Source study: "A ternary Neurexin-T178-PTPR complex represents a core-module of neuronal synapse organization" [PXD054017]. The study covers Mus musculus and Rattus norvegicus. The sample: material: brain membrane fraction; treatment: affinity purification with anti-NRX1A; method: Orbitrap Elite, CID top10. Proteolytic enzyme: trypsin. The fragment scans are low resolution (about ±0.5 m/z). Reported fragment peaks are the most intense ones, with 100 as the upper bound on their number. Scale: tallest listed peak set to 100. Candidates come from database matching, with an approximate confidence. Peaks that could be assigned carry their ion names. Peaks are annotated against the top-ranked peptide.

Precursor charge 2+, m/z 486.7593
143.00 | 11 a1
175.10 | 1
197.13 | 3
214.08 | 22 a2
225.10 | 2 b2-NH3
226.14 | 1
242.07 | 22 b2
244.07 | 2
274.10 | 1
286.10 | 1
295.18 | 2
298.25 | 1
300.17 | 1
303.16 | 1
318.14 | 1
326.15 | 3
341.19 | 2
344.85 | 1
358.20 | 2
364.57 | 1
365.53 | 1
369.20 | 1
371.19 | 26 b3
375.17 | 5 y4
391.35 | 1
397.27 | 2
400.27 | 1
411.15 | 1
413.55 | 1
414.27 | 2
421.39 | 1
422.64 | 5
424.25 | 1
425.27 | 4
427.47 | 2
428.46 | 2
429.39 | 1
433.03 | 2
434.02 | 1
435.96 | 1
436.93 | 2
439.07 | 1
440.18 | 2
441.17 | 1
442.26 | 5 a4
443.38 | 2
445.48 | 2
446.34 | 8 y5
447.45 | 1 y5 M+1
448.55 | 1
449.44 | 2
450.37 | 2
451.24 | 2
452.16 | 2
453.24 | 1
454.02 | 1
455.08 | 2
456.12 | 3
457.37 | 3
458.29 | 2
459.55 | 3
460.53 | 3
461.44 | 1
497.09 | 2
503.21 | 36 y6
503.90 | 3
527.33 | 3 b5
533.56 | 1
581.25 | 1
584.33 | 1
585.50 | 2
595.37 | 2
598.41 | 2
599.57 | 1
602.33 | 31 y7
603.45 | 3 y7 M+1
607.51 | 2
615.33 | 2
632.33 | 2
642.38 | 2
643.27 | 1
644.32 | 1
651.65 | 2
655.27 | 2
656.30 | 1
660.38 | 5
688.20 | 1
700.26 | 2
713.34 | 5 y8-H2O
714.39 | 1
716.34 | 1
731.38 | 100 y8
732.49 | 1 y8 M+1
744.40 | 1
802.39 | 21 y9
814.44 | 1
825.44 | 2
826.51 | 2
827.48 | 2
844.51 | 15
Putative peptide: (+57.02)-IAEVGAGGNK
How sure: 75%
Alternatives: another sequence or form [25%]